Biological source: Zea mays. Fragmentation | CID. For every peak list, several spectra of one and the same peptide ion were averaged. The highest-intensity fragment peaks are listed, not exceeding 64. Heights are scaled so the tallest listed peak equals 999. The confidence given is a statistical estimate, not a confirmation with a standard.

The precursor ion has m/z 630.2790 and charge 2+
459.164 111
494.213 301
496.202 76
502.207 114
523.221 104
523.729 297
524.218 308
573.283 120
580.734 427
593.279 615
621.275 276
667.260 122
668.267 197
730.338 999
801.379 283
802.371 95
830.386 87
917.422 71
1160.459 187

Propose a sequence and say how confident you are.
1) VDEDAHVMMGR	99%

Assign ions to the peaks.
b4 at 459.164 | y4 at 494.213 | y9 2+ at 523.221 | y10 2+ at 580.734 | y5 at 593.279 | b6 at 667.260 | y6 at 730.338 | y7 at 801.379 | y7 isotope at 802.371 | y10 at 1160.459

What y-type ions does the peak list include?
y4, y5, y6, y7, y9 and y10.

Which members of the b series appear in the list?
b4 and b6.

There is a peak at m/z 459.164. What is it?
m/z 459.164 is due to b4, that is, the first 4 residues (VDED), charge 1+.

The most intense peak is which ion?
The identity of the m/z 730.338 peak is y6: the last 6 residues (HVMMGR), charge 1+.